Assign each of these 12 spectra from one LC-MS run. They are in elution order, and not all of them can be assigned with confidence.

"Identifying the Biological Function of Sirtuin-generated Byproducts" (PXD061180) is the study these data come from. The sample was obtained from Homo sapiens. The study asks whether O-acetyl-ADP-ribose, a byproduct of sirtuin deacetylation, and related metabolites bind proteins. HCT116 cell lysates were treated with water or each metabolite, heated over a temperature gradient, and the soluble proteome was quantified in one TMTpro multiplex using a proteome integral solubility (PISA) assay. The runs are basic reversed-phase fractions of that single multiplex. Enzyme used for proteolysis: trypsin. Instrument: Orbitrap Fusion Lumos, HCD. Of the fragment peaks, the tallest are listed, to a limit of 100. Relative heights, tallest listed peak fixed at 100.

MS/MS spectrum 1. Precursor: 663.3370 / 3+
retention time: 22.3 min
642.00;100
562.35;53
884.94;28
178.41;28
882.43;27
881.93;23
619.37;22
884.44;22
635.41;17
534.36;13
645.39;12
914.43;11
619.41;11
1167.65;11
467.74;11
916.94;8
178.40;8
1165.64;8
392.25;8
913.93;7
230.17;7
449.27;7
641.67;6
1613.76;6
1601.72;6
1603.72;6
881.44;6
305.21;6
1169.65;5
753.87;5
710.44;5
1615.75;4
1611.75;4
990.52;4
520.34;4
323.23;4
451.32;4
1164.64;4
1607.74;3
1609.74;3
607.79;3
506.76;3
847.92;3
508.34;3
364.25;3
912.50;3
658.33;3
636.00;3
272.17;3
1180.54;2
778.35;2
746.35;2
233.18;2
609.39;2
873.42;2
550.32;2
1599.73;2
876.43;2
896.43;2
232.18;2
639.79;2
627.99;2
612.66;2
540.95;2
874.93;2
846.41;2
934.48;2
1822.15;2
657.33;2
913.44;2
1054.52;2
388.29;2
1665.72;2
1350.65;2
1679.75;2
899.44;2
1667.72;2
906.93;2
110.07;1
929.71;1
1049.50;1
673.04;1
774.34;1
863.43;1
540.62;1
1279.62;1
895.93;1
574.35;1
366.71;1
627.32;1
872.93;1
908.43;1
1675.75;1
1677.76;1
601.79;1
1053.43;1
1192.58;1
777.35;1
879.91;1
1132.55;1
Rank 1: [TMTpro]-SM[Oxidation]VAVMDSDTTGK[TMTpro] plus a sodium ion in place of a proton (+21.982 Da), site not determined (low)
Labelled peaks:
451.32: y1+
508.34: y2+
609.39: y3+
710.44: y4+
934.48: y6+
467.74: y6++
1049.50: y7+
1180.54: y8+
1279.62: y9+
1350.65: y10+
392.25: b1+
1054.52: b7+
574.35: b3-CH4SO+
645.39: b4-CH4SO+
990.52: b7-CH4SO+
364.25: a1+
642.00: precursor-CH4SO+++
657.33: precursor-H2O+++
305.21: whole tag

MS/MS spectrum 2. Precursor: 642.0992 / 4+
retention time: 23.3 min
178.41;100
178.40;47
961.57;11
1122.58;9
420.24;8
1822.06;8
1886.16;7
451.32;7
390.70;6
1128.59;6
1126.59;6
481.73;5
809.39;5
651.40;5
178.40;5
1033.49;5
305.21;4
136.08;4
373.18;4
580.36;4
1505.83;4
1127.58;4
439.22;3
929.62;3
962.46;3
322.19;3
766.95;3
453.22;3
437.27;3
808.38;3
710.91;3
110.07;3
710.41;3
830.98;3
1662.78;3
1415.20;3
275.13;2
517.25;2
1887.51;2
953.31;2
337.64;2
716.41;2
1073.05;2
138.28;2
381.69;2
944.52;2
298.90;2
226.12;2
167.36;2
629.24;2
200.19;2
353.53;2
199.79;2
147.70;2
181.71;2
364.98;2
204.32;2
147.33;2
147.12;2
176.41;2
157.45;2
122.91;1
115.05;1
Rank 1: [TMTpro]-DQN[Ammonia-loss]YPGAIAIHHPNVAEK[TMTpro] (low); else [TMTpro]-DQ[Ammonia-loss]NYPGAIAIHHPNVAEK[TMTpro] (very low)
Too few site-determining ions to place the modification firmly.
Labelled peaks (first sequence):
451.32: y1+
580.36: y2+
651.40: y3+
961.57: y6+
710.41: y10++
766.95: y11++
830.98: y13++
420.24: b1+
808.38: b4+
962.46: b6+
1033.49: b7+
110.07: immonium H
136.08: immonium Y
305.21: whole tag
710.91: y10++ iso1

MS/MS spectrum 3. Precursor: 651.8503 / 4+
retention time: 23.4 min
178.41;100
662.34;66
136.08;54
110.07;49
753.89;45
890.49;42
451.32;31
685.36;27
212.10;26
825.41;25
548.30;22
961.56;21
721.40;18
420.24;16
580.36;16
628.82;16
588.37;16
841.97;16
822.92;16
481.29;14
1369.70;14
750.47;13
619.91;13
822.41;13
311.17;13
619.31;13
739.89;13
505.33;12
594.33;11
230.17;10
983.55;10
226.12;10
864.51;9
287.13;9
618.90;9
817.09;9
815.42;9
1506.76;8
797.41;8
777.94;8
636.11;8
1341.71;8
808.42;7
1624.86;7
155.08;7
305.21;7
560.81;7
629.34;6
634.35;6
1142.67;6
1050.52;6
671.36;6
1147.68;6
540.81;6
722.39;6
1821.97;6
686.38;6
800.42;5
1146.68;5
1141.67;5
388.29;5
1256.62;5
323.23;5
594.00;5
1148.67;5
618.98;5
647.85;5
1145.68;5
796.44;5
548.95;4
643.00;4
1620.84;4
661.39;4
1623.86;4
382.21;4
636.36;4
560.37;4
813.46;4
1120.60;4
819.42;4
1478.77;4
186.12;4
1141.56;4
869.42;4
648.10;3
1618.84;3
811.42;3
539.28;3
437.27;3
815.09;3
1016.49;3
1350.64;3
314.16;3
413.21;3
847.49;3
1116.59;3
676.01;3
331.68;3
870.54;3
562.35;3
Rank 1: no peptide assigned

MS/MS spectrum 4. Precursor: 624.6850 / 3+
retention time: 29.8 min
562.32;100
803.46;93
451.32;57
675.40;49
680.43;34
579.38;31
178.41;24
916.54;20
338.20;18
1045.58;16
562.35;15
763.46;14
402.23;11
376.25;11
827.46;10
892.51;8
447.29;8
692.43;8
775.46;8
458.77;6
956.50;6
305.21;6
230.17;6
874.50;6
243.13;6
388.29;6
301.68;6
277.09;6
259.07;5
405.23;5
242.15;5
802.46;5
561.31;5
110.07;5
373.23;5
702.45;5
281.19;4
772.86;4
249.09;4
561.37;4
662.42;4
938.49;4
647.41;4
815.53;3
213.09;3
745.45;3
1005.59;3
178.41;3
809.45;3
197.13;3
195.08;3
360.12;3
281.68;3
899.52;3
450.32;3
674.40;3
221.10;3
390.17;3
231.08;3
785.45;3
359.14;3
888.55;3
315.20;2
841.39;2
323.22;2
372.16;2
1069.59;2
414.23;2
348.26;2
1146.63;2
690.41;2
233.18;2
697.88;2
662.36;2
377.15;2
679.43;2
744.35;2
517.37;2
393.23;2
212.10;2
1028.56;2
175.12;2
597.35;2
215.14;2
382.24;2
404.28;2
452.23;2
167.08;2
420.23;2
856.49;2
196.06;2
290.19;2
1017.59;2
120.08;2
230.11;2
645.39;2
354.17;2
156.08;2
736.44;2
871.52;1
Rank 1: [TMTpro]-AADLQLEM[Oxidation]TQK[TMTpro] (very high)
Explained intensity: 74% | Protein's organism: Homo sapiens
Labelled peaks:
451.32: y1+
579.38: y2+
290.19: y2++
680.43: y3+
827.46: y4+
414.23: y4++
956.50: y5+
1069.59: y6+
376.25: b1+
447.29: b2+
562.32: b3+
675.40: b4+
803.46: b5+
916.54: b6+
1045.58: b7+
561.37: y2-H2O+
562.35: y2-NH3+
281.68: y2-NH3++
662.42: y3-H2O+
763.46: y4-CH4SO+
809.45: y4-H2O+
382.24: y4-CH4SO++
405.23: y4-H2O++
892.51: y5-CH4SO+
938.49: y5-H2O+
1005.59: y6-CH4SO+
785.45: b5-H2O+
899.52: b6-NH3+
1028.56: b7-NH3+
348.26: a1+
647.41: a4+
775.46: a5+
888.55: a6+
1017.59: a7+
212.10: TQ-H2O internal
215.14: LE-CO internal
221.10: M[Oxidation]T-CO internal
230.11: TQ internal
231.08: M[Oxidation]T-H2O internal
242.15: LQ internal
243.13: LE internal
249.09: M[Oxidation]T internal
259.07: EM[Oxidation]-H2O internal
277.09: EM[Oxidation] internal
359.14: M[Oxidation]TQ-H2O internal
372.16: LEM[Oxidation]-H2O internal
377.15: M[Oxidation]TQ internal
390.17: LEM[Oxidation] internal
305.21: whole tag

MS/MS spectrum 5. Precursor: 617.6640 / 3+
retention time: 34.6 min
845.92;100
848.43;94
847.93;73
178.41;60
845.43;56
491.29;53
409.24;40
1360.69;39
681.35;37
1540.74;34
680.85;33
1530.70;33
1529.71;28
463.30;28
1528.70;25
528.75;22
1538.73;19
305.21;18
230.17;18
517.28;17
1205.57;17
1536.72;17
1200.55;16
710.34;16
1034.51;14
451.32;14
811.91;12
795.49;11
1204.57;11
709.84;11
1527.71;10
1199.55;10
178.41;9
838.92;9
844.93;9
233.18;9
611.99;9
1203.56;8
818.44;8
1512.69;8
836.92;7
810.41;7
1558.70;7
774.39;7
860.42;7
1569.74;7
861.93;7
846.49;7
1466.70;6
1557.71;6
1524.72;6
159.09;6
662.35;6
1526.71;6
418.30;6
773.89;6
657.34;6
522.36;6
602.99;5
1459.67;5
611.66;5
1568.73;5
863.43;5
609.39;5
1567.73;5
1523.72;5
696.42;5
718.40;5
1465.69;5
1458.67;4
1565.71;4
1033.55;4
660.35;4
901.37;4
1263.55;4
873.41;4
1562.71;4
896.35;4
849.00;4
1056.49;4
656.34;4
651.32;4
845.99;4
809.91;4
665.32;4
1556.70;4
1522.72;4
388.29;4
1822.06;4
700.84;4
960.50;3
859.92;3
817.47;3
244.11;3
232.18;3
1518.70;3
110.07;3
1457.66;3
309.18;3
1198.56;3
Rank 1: [TMTpro]-WPTETDVSSAK[TMTpro] with a sodium ion in place of a proton (+21.982 Da) (unlocalised) (high)
Protein's organism: Homo sapiens
Labelled peaks:
451.32: y1+
522.36: y2+
609.39: y3+
696.42: y4+
795.49: y5+
1033.55: y7+
517.28: y7++
1360.69: y10+
680.85: y10++
491.29: b1+
818.44: b4+
1056.49: b6+
463.30: a1+
611.66: precursor-H2O+++
611.99: precursor-NH3+++
159.09: immonium W
305.21: whole tag
681.35: y10++ iso1

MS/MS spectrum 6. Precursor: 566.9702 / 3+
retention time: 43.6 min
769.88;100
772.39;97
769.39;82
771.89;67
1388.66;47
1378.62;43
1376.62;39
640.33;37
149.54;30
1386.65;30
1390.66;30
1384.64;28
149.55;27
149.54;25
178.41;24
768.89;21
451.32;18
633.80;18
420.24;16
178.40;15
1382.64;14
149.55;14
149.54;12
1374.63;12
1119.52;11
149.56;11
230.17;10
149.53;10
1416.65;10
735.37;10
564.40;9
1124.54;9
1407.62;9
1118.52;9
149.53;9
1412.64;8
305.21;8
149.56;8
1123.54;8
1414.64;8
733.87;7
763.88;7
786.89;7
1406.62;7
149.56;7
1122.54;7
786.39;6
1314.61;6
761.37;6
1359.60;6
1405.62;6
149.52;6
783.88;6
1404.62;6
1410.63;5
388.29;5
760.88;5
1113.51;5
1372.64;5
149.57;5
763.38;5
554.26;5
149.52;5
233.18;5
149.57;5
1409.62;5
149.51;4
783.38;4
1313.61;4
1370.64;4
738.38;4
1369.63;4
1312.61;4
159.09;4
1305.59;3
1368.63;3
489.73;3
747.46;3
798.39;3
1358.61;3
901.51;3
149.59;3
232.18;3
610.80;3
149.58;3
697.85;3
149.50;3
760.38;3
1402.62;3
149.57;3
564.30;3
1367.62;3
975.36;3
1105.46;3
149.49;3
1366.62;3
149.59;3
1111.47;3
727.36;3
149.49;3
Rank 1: [TMTpro]-DGSYAWEIK[TMTpro] and a sodium ion in place of a proton (+21.982 Da), position not fixed by the fragments (low)
Labelled peaks:
451.32: y1+
564.40: y2+
901.51: y4+
640.33: y8++
420.24: b1+
564.30: b3+
727.36: b4+
798.39: b5+
159.09: immonium W
305.21: whole tag

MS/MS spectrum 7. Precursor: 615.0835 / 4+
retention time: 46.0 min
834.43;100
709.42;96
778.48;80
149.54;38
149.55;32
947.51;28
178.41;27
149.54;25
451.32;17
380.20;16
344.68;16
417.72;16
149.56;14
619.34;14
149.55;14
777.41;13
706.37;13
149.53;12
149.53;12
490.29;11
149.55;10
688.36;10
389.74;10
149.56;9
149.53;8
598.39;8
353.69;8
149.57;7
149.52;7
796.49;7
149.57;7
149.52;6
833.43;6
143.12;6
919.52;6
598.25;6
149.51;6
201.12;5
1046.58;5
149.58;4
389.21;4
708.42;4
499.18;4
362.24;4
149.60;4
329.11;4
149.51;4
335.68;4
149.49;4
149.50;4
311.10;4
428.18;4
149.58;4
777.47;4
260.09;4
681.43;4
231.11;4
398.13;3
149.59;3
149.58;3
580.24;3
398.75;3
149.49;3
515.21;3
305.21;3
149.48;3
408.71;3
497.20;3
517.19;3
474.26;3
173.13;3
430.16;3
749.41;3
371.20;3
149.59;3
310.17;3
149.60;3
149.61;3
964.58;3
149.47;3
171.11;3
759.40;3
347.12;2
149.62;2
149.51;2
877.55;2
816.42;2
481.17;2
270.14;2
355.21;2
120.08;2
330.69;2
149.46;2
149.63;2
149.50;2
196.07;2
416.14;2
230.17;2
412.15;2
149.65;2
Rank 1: unknown

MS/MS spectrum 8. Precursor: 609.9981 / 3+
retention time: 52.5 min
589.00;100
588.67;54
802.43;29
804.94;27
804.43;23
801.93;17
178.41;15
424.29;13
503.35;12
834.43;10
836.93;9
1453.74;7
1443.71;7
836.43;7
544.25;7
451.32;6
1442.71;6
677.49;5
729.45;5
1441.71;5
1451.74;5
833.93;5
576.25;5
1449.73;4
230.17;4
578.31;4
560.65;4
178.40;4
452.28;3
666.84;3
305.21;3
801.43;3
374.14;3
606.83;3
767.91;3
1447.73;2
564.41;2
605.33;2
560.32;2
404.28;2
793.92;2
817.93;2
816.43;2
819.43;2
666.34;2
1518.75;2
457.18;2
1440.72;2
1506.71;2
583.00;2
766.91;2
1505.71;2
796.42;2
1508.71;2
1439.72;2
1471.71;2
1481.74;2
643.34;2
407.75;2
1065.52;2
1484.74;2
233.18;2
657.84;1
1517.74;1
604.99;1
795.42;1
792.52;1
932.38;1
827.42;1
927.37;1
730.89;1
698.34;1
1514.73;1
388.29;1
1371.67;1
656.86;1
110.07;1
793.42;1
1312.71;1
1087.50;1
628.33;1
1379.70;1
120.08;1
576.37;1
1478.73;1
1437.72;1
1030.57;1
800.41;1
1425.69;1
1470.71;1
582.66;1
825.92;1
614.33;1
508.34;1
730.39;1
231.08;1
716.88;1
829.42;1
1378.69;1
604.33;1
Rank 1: [TMTpro]-FM[Oxidation]QASEDLLK[TMTpro] with a sodium ion in place of a proton (+21.982 Da) (unlocalised) (low)
Labelled peaks:
451.32: y1+
564.41: y2+
677.49: y3+
407.75: y4++
1030.57: y6+
452.28: b1+
606.83: y8-NH3++
1312.71: y9-CH4SO+
1087.50: b7-CH4SO+
424.29: a1+
588.67: precursor-CH4SO+++
604.33: precursor-NH3+++
120.08: immonium F
305.21: whole tag
589.00: precursor-CH4SO+++ iso1

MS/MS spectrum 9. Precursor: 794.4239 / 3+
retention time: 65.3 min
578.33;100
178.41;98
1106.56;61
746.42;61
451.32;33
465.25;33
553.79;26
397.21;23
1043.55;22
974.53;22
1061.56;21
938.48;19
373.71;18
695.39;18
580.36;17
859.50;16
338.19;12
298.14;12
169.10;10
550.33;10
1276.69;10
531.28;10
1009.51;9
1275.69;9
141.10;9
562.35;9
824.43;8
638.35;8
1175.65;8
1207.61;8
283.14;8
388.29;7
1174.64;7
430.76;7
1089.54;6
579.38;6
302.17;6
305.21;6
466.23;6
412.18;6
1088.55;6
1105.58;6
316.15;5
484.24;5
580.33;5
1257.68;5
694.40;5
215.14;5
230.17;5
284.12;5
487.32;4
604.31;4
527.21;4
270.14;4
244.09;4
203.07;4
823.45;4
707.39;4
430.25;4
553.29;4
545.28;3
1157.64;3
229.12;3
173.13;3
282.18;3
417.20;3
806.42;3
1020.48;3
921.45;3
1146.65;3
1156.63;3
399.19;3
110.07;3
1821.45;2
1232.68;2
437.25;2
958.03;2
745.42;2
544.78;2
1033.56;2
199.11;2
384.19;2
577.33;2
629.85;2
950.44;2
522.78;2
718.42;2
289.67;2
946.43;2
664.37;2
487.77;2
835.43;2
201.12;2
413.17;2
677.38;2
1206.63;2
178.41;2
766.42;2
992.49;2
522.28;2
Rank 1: [TMTpro]-C[Carbamidomethyl]IPALDSLTPANEDQ[Deamidated]K[TMTpro] (very high)
Explained intensity: 73% | Protein's organism: Homo sapiens
Labelled peaks:
451.32: y1+
580.36: y2+
695.39: y3+
824.43: y4+
938.48: y5+
1009.51: y6+
1106.56: y7+
553.79: y7++
1207.61: y8+
604.31: y8++
465.25: b1+
578.33: b2+
746.42: b4+
859.50: b5+
974.53: b6+
1061.56: b7+
1174.64: b8+
1275.69: b9+
562.35: y2-H2O+
677.38: y3-H2O+
806.42: y4-H2O+
921.45: y5-NH3+
992.49: y6-NH3+
1088.55: y7-H2O+
1089.54: y7-NH3+
544.78: y7-H2O++
545.28: y7-NH3++
1043.55: b7-H2O+
1156.63: b8-H2O+
1257.68: b9-H2O+
437.25: a1+
550.33: a2+
718.42: a4+
1033.56: a7+
1146.65: a8+
141.10: PA-CO internal
169.10: PA internal
173.13: SL-CO internal
199.11: TP internal
201.12: SL internal
203.07: DS internal
215.14: LT internal
229.12: LD internal
244.09: NE internal
270.14: TPA internal
282.18: IPA internal
283.14: PAN internal
298.14: LDS-H2O internal
302.17: SLT internal
316.15: LDS internal
384.19: TPAN internal
397.21: PALD internal
412.18: PANE internal
417.20: DSLT internal
484.24: PALDS internal
527.21: PANED internal
305.21: whole tag
1157.64: b8-H2O+ iso1
1175.65: b8+ iso1
1276.69: b9+ iso1

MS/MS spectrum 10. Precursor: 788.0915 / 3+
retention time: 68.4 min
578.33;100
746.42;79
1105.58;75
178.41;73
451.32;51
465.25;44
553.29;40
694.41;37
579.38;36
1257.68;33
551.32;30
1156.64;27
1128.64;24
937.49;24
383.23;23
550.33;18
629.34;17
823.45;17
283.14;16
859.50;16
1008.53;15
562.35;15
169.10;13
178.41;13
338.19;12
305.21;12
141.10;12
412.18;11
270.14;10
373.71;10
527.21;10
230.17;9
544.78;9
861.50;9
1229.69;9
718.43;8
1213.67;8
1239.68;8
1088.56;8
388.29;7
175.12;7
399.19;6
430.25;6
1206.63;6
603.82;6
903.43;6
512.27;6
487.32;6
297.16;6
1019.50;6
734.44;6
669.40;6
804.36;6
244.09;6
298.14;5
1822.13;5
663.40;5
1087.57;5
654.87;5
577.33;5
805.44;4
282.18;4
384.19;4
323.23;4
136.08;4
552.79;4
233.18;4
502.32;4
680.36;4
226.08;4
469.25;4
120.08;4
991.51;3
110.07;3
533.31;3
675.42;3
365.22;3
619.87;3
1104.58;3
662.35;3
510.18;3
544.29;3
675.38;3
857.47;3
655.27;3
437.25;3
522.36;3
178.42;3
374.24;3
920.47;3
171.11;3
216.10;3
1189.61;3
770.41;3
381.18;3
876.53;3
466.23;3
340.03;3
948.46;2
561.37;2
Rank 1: [TMTpro]-C[Carbamidomethyl]IPALD[Dehydrated]SLTPANEDQK[TMTpro] (low); else [TMTpro]-C[Carbamidomethyl]IPALDS[Dehydrated]LTPANEDQK[TMTpro] (very low)
Too few site-determining ions to place the modification firmly.
Protein's organism: Homo sapiens
Labelled peaks (first sequence):
451.32: y1+
579.38: y2+
694.41: y3+
823.45: y4+
937.49: y5+
469.25: y5++
1008.53: y6+
1105.58: y7+
553.29: y7++
1206.63: y8+
603.82: y8++
465.25: b1+
578.33: b2+
675.38: b3+
746.42: b4+
859.50: b5+
1156.64: b8+
1257.68: b9+
561.37: y2-H2O+
562.35: y2-NH3+
805.44: y4-H2O+
920.47: y5-NH3+
991.51: y6-NH3+
1087.57: y7-H2O+
1088.56: y7-NH3+
544.29: y7-H2O++
544.78: y7-NH3++
1189.61: y8-NH3+
1239.68: b9-H2O+
437.25: a1+
550.33: a2+
718.43: a4+
1128.64: a8+
1229.69: a9+
141.10: PA-CO internal
169.10: PA internal
216.10: NE-CO internal
226.08: NE-H2O internal
244.09: NE internal
270.14: TPA internal
282.18: IPA internal
283.14: PAN internal
298.14: LD[Dehydrated]S internal
383.23: LTPA internal
384.19: TPAN internal
399.19: D[Dehydrated]SLT internal
412.18: PANE internal
466.23: PALD[Dehydrated]S internal
527.21: PANED internal
655.27: PANEDQ internal
305.21: whole tag

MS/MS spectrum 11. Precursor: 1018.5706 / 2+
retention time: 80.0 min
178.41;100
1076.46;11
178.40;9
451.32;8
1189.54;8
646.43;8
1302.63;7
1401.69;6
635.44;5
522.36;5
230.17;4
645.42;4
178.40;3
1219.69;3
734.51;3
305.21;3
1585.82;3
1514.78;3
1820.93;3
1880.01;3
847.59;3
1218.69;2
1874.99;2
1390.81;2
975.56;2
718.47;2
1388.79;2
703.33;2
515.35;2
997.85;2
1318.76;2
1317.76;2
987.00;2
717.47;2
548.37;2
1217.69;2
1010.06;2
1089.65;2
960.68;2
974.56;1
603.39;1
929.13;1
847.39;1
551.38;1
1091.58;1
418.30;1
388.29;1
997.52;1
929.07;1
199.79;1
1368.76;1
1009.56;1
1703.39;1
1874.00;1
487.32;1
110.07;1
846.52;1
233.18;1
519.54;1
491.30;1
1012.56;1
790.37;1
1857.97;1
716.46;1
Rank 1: [TMTpro]-WDD[Dehydrated]SGNDIIVLAK[TMTpro] (low); else [TMTpro]-WD[Dehydrated]DSGNDIIVLAK[TMTpro] (low)
Too few site-determining ions to place the modification firmly.
Labelled peaks (first sequence):
451.32: y1+
522.36: y2+
635.44: y3+
734.51: y4+
847.59: y5+
960.68: y6+
491.30: b1+
703.33: b3+
790.37: b4+
847.39: b5+
1076.46: b7+
1189.54: b8+
1302.63: b9+
1401.69: b10+
1514.78: b11+
1585.82: b12+
1009.56: precursor-H2O++
1010.06: precursor-NH3++
305.21: whole tag

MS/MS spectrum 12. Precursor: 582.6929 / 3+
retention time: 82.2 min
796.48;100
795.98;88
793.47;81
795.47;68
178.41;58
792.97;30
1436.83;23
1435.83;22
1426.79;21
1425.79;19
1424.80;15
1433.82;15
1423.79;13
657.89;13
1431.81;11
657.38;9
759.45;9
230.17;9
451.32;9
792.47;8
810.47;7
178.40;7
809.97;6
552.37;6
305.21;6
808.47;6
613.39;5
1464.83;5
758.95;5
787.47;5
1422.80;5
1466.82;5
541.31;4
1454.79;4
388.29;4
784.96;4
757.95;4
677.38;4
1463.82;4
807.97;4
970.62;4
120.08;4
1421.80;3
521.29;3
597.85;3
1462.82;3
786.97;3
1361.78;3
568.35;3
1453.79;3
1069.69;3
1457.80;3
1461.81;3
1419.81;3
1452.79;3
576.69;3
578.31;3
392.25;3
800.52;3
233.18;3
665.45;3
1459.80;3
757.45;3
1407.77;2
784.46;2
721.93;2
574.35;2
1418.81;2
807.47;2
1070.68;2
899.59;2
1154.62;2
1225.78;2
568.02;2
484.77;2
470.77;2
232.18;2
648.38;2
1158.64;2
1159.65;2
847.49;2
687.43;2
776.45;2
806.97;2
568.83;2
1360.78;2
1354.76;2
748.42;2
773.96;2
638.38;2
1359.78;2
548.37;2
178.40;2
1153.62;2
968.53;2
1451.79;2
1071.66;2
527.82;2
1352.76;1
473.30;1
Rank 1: unknown